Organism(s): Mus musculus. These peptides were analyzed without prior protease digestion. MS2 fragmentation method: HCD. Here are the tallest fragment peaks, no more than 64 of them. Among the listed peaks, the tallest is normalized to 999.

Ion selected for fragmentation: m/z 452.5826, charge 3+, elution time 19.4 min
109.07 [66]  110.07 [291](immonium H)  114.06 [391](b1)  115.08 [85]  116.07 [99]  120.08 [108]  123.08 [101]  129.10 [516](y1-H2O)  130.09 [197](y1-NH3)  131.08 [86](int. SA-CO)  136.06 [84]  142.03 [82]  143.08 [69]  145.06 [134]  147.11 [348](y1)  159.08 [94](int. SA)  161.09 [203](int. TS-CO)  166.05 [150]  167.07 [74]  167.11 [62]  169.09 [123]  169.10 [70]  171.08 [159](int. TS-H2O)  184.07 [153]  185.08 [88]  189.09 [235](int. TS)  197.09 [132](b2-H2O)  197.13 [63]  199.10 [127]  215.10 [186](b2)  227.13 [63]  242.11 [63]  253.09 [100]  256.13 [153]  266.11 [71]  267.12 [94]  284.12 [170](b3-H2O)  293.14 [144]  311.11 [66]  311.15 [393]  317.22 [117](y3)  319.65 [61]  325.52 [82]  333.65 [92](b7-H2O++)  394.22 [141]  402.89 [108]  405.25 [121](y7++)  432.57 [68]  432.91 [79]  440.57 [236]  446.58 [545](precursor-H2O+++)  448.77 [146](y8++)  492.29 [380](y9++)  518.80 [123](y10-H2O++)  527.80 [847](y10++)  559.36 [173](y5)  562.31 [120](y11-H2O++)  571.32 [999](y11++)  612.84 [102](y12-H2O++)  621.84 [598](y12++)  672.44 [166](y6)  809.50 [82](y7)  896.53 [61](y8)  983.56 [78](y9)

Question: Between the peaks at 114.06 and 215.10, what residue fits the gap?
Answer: The difference is 101.04, which corresponds to threonine (T), residue mass 101.05.

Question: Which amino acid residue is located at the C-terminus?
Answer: Lysine (K).

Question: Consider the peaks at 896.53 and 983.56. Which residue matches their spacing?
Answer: The gap amounts to 87.03; the matching residue is serine (S) at residue mass 87.03.

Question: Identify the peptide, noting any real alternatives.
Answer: (+42.01)-ATSASSHLNKGIK (prob. 0.99)

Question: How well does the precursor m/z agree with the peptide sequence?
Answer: Calculation gives m/z 452.5808, hence an error of +4.0 ppm.

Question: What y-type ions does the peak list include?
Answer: y1, y3, y5, y6, y7, y8, y9, y10, y11 and y12.

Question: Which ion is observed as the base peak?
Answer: It is y11++ at m/z 571.32: the last 11 residues (SASSHLNKGIK), charge 2+.

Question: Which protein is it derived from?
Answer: Glutamine synthetase (Glul, P15105), residues 2 to 14.